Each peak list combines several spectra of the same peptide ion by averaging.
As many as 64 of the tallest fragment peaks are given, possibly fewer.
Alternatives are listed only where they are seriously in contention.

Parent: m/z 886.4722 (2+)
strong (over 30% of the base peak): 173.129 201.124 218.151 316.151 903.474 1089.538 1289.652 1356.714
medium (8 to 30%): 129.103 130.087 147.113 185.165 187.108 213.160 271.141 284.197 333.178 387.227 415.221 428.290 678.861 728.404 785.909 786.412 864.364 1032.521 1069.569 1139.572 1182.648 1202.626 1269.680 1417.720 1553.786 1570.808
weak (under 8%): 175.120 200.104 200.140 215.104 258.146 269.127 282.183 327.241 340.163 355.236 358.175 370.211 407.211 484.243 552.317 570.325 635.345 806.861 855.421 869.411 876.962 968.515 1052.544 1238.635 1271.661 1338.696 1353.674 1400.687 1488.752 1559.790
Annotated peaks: y1 175.120 | y3 407.211 | y8 903.474 | y9 1032.521 | y10 1089.538 | y11 1202.626 | y12 1289.652 | y13 1417.720 | y14 1488.752 | y15 1559.790 | b2 213.160 | b3 284.197 | b4 355.236 | b6 570.325 | y12-H2O 1271.661 | y13-NH3 1400.687 | b6-H2O 552.317 | a2 185.165 | a4 327.241 | int SIG 258.146 | int AAQ 271.141 | int AAQS 358.175
Possible identities: {"VIAAQSIGEPGTQLTMR": "99%"}
Molecular formula: C75H130N22O25S | Intensity explained: 42% | Cleavages seen: 10 of 16 | Protein match: DNA-directed RNA polymerase subunit beta' (rpoC, P0A8T7) | Residues whose order the peaks leave open: V1-I2, P10-L14, T15-M16

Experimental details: Biological source: Escherichia coli. The spectra were recorded with HCD fragmentation.